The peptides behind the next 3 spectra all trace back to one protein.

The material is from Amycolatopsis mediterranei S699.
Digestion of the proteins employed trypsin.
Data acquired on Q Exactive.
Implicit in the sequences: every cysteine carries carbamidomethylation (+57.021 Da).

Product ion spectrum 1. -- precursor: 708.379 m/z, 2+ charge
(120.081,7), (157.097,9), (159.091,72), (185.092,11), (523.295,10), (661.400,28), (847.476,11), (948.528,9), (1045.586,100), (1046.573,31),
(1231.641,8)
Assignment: SPWPTWPYILR 99%
Peak identities:
157.10	a2
159.09	Imm-W
185.09	b2
523.30	y8++
661.40	y5
847.48	y6
948.53	y7
1045.59	y8
1231.64	y9

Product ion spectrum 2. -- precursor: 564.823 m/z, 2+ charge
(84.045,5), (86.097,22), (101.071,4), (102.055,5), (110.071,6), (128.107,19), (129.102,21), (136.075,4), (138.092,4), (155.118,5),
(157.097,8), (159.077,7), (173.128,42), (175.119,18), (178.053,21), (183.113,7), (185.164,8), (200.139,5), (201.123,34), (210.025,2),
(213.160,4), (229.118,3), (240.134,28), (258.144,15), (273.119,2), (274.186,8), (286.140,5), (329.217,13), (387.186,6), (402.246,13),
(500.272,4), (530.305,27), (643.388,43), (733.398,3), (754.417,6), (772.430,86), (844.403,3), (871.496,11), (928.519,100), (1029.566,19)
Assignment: VTGVELQQVR 99%
Peak identities:
84.05	Imm-E-H2O
86.10	Imm-L/I
101.07	Imm-Q
102.06	Imm-E
129.10	int GV-CO
157.10	int GV
159.08	int TG
173.13	a2
175.12	y1
183.11	b2-H2O
201.12	b2
229.12	int VE
240.13	b3-H2O
258.14	b3
274.19	y2
286.14	int GVE
387.19	int TGVE
402.25	y3
530.31	y4
643.39	y5
754.42	y6-H2O
772.43	y6
871.50	y7
928.52	y8
1029.57	y9

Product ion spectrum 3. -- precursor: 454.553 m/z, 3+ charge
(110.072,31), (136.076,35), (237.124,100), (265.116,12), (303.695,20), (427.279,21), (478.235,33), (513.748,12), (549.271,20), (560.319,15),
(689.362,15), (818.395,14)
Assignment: TYAAHEEAGERK 99%
Peak identities:
110.07	Imm-H
136.08	Imm-Y
237.12	a2
265.12	b2
478.24	y8++
513.75	y9++
549.27	y10++
560.32	y5
689.36	y6
818.40	y7

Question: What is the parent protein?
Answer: Glutamate synthase subunit beta (RAM_11745, A0A9R0U7L4).

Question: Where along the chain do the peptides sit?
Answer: SPWPTWPYILR (336-346), TYAAHEEAGERK (347-358), VTGVELQQVR (374-383).

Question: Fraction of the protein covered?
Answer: Coverage = 33/502 residues = 7%.